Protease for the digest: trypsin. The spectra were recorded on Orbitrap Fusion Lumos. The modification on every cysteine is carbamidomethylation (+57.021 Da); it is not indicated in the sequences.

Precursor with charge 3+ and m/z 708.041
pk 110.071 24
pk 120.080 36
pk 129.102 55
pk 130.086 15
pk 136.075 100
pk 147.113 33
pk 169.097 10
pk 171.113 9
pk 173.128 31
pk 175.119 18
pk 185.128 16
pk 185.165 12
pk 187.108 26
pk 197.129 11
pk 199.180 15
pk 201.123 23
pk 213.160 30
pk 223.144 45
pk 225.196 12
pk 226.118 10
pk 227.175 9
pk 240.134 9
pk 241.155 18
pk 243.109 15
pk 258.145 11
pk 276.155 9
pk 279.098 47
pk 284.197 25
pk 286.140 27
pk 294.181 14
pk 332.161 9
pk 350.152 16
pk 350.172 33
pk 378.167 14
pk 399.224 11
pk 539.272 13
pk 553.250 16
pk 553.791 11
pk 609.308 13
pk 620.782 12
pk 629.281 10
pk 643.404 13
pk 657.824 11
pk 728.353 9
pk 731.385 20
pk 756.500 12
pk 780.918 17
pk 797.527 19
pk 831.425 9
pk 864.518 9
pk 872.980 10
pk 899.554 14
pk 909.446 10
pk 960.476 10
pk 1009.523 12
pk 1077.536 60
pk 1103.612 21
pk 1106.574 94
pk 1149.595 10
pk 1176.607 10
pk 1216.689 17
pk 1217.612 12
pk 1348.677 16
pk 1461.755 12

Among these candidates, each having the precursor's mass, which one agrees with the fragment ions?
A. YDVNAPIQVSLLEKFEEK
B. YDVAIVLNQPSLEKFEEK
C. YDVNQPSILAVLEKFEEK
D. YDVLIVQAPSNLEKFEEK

B
Compare the matched b and y ions: 5 for A, 12 for B, 5 for C and 5 for D.

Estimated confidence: 99%
Explained peaks: imm. F 120.080; y1-H2O 129.102; y1-NH3 130.086; imm. Y 136.075; y1 147.113; y2-H2O 258.145; y2 276.155; b2 279.098; internal-VAI 284.197; internal-DVA 286.140; a3 350.172; b3 378.167; internal-DVAI 399.224; y9²⁺ 553.791; y10-NH3²⁺ 609.308; y12²⁺ 731.385; y13²⁺ 780.918; y15²⁺ 872.980; y8 1009.523; y9 1106.574; y10-NH3 1217.612; y11 1348.677; y12 1461.755